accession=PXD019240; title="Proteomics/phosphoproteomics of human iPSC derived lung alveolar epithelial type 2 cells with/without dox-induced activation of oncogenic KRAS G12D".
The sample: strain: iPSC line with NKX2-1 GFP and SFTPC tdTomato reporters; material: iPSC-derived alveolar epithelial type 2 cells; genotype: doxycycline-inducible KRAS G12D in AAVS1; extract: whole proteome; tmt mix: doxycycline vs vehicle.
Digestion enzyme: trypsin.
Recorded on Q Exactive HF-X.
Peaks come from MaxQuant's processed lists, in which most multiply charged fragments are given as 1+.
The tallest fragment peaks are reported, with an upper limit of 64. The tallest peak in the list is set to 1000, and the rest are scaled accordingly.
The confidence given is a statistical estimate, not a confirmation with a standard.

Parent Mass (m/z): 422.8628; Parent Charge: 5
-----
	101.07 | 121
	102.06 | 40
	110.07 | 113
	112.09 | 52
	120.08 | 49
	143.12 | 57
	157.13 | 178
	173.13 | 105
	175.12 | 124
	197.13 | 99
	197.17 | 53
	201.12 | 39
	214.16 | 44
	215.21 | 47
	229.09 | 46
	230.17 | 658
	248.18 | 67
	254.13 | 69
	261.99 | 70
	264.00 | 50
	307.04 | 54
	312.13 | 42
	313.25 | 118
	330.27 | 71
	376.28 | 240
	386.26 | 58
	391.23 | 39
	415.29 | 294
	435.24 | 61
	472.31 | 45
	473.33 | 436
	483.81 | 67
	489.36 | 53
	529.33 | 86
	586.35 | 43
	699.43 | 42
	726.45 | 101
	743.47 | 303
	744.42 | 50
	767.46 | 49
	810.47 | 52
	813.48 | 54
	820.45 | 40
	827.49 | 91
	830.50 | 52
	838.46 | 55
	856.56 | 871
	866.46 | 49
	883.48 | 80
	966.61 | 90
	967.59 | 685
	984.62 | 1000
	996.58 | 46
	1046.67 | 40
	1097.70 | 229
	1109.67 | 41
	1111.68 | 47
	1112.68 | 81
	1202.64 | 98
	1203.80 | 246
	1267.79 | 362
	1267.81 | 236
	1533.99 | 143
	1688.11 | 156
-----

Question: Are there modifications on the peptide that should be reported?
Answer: Yes, the following: a TMT 6/10/11-plex tag on K2 and a TMT 6/10/11-plex tag on K15.

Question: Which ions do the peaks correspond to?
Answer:
Imm-Q 101.07
Imm-R-NH3 112.09
int TV-CO 173.13
int TV 201.12
int NN 229.09
intact tag 230.17
y1 376.28
b2 415.29
int K(+229.16)N 472.31
y2 473.33
b3 529.33
int K(+229.16)NN 586.35
y4-NH3 726.45
y4 743.47
b5 744.42
y5 856.56
b7-NH3 883.48
y6-NH3 967.59
y6 984.62
b8-NH3 996.58
y7 1097.70
y9 1267.81

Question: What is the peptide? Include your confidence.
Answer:
1. GK(+229.16)NNTVGLIQLNRPK(+229.16)	99%

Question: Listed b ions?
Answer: b2, b3 and b5.

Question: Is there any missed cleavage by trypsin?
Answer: Total missed: 1 (after K2).